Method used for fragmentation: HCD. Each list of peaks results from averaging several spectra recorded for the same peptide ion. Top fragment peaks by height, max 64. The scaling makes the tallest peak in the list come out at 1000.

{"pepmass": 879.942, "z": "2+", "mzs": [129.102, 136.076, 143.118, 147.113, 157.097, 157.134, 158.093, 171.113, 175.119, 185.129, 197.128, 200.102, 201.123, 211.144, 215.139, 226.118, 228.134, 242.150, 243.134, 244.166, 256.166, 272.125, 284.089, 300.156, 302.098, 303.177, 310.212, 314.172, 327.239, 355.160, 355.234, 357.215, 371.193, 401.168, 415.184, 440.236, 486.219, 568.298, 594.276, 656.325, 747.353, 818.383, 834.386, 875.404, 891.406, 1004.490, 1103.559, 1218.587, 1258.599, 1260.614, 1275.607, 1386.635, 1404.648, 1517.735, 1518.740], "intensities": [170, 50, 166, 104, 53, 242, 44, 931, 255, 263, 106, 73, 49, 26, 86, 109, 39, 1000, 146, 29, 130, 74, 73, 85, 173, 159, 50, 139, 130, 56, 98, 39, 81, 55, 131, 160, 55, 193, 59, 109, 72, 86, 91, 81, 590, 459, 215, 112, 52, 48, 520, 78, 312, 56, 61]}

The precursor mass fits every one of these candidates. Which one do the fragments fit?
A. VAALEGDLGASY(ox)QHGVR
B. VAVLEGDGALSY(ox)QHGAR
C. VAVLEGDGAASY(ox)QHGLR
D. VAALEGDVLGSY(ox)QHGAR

Chosen: D (VAALEGDVLGSY(ox)QHGAR).

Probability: 0.99
Fragment assignments: 136.076 is immonium Y; 143.118 is a2; 157.134 is int AL-CO; 158.093 is y1-NH3; 171.113 is b2; 175.119 is y1; 185.129 is int AL; 215.139 is int LE-CO; 242.150 is b3; 243.134 is int LE; 256.166 is int AAL; 272.125 is int GDV; 284.089 is int EGD-H2O; 300.156 is int LEG; 302.098 is int EGD; 303.177 is y3; 314.172 is int ALE; 327.239 is a4; 355.234 is b4; 357.215 is int VLGS; 371.193 is int ALEG; 401.168 is int EGDV; 415.184 is int LEGD; 440.236 is y4; 568.298 is y5; 656.325 is b7; 747.353 is y6; 834.386 is y7; 891.406 is y8; 1004.490 is y9; 1103.559 is y10; 1218.587 is y11; 1275.607 is y12; 1386.635 is y13-H2O; 1404.648 is y13; 1517.735 is y14; 1518.740 is y14 13C